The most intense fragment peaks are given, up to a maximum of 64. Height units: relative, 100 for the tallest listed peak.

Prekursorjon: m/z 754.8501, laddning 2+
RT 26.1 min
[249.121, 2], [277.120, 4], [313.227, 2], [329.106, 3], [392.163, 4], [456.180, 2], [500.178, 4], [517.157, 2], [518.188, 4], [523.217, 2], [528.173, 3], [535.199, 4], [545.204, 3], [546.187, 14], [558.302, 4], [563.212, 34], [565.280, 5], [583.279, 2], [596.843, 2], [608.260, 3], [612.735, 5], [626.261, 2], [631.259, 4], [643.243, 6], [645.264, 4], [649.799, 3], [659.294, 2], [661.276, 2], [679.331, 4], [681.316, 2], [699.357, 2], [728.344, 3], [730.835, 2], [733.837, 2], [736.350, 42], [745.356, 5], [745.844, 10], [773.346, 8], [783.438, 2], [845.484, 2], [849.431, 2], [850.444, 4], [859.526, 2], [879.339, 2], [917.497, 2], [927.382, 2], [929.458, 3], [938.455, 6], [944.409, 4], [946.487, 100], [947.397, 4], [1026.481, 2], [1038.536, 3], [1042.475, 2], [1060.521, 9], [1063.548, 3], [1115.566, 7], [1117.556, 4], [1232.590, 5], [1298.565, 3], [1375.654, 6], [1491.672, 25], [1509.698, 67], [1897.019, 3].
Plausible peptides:
- FEDGNPIGNC[+71.0371]MIK - medium
Precursor neutral mass: 1507.686 Da
Matched peaks: 249.121 (a2) | 277.120 (b2) | 545.204 (b5-H2O) | 546.187 (b5-NH3) | 563.212 (b5) | 565.280 (y4) | 643.243 (b6-NH3) | 679.331 (y5) | 681.316 (y12++) | 736.350 (y6) | 745.356 (a7) | 745.844 (precursor-H2O++) | 773.346 (b7) | 849.431 (y7) | 927.382 (b9-NH3) | 929.458 (y8-NH3) | 944.409 (b9) | 946.487 (y8) | 1060.521 (y9) | 1117.556 (y10) | 1232.590 (y11)

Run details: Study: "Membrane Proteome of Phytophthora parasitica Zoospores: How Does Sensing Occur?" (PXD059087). The specimen is from Phytophthora nicotianae. The study asks which membrane proteins of Phytophthora parasitica zoospores could mediate environmental sensing, and whether they are polarized between flagella and cell body. Flagella and cell bodies were separated by vortexing, enriched for membrane proteins, gel-fractionated into bands and analysed by label-free LC-MS/MS in four biological replicates per fraction. Conditions of this sample: material: zoospore flagella membrane fraction; time: zoospore stage; medium: V8 liquid medium, then 2% water agar for 7 days, zoospores released in water; extract: membrane-enriched (Mem-PER), SDS-PAGE gel band in-gel tryptic digest. enzyme=trypsin. The measurements were made on timsTOF Pro.